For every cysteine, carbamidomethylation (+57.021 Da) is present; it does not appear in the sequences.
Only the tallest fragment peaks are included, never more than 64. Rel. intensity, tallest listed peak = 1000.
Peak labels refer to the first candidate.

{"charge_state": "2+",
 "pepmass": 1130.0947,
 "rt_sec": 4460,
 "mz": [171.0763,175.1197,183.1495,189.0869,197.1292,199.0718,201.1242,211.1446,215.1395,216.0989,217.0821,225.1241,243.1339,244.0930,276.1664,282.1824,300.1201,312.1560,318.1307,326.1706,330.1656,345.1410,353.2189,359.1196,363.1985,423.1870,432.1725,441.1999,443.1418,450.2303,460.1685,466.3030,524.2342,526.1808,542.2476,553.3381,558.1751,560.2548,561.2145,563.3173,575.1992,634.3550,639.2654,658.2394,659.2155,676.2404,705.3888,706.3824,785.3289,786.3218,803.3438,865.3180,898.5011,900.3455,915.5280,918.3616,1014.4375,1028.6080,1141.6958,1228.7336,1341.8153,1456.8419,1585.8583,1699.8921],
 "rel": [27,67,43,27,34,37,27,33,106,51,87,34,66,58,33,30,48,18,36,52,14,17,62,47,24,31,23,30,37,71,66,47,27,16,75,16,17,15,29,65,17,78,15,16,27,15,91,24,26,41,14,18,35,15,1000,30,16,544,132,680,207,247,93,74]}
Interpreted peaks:
171.0763: internal ST-H2O
175.1197: y(1)
183.1495: internal LP-CO
189.0869: internal ST
199.0718: internal TD-H2O
201.1242: internal IS
211.1446: internal LP
215.1395: a(2)
216.0989: internal TN
217.0821: internal TD
225.1241: b(2)-H2O
243.1339: b(2)
244.0930: internal NE
276.1664: y(2)
282.1824: internal PIA
300.1201: internal TDT-H2O
312.1560: internal LTD-H2O
318.1307: internal TDT
326.1706: b(3)-H2O
330.1656: internal LTD
345.1410: internal TNE
353.2189: internal PIAA
359.1196: internal NED
363.1985: y(3)
432.1725: internal TDTN
441.1999: b(4)-H2O
450.2303: y(4)
460.1685: internal DTNE
466.3030: internal PIAAL
542.2476: b(5)-H2O
553.3381: internal PIAALS
560.2548: b(5)
563.3173: y(5)
634.3550: y(6)
705.3888: y(7)
785.3289: b(7)-H2O
786.3218: b(7)-NH3
803.3438: b(7)
898.5011: y(9)-NH3
900.3455: b(8)-H2O
915.5280: y(9)
918.3616: b(8)
1014.4375: b(9)-NH3
1028.6080: y(10)
1141.6958: y(11)
1228.7336: y(12)
1341.8153: y(13)
1456.8419: y(14)
1585.8583: y(15)
1699.8921: y(16)
Rank 1: ELTDTNEDISILPIAALSSTR - 99%
Modifications: none
Calculated monoisotopic mass: 2258.1642 Da
Error: +4.7 ppm
Intensity explained: 94%
Precursor neutral mass: 2258.175 Da
Order taken from the database: E1-L2, T3-T5, P13-I14

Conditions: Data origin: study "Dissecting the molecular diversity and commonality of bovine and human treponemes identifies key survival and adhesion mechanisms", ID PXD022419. Experimental condition: material: cell pellet. Protease: trypsin. Data acquired on Q Exactive.